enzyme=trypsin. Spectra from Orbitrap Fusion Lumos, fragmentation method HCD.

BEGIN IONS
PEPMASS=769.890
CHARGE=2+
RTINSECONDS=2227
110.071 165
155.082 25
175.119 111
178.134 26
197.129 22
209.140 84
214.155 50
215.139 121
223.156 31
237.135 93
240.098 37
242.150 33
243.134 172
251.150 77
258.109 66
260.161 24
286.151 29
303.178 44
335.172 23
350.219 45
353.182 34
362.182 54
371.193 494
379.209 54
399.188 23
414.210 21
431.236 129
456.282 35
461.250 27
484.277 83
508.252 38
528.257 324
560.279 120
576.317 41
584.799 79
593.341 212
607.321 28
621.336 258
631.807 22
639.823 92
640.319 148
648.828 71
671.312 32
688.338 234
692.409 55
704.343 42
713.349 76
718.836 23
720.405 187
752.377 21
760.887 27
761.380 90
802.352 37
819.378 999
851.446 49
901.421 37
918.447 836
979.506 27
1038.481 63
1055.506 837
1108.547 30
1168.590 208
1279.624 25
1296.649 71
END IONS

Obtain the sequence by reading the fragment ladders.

A precursor at m/z 769.890 with charge 2+ means a neutral mass of 1537.765 Da.

The y series is read from the C-terminus and starts from water plus a proton (19.018):
y1 175.119: +156.101 = R
y2 303.178: +128.059 = Q
y3 431.236: +128.058 = Q
y4 560.279: +129.043 = E
y5 688.338: +128.059 = Q
y6 819.378: +131.040 = M
y7 918.447: +99.069 = V
y8 1055.506: +137.059 = H
y9 1168.590: +113.084 = L/I
y10 1296.649: +128.059 = Q
MH+ minus the last y ion: 242.12 = possibly E + L/I, or K + N

b ions in order from the N-terminus, measured from a proton (1.007):
b2 243.134: +242.127 = possibly E + L/I, or K + N
b3 371.193: +128.059 = Q
b4 484.277: +113.084 = L/I
b5 621.336: +137.059 = H
b6 720.405: +99.069 = V
b7 851.446: +131.041 = M
b8 979.506: +128.060 = Q
b9 1108.547: +129.041 = E
From the last b ion to the whole peptide (MH+, less water): 412.22 = residues not identified by this step

Putting the steps together: <242.127>QLHVMQEQQR. This is not a full sequence. Read L as L or I.

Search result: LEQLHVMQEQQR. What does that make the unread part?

242.127 = LE (calculated 242.127)
Calculated mass 1537.767 Da; observed 1537.765 Da.

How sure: confident
Fragment assignments: 110.071 immonium H; 175.119 y1; 209.140 int(HV-CO); 214.155 int(QL-CO); 215.139 a2; 223.156 int(LH-CO); 237.135 int(HV); 240.098 int(EQ-H2O); 242.150 int(QL); 243.134 b2; 251.150 int(LH); 258.109 int(EQ); 286.151 y2-NH3; 303.178 y2; 350.219 int(LHV); 353.182 b3-H2O; 371.193 b3; 379.209 int(QLH); 414.210 y3-NH3; 431.236 y3; 456.282 a4; 484.277 b4; 508.252 int(EQLH); 528.257 y8²⁺; 560.279 y4; 584.799 y9²⁺; 593.341 a5; 621.336 b5; 639.823 y10-H2O²⁺; 640.319 y10-NH3²⁺; 648.828 y10²⁺; 671.312 y5-NH3; 688.338 y5; 692.409 a6; 704.343 y11-H2O²⁺; 713.349 y11²⁺; 720.405 b6; 760.887 prec-H2O²⁺; 761.380 prec-NH3²⁺; 802.352 y6-NH3; 819.378 y6; 851.446 b7; 901.421 y7-NH3; 918.447 y7; 979.506 b8; 1038.481 y8-NH3; 1055.506 y8; 1108.547 b9; 1168.590 y9; 1279.624 y10-NH3; 1296.649 y10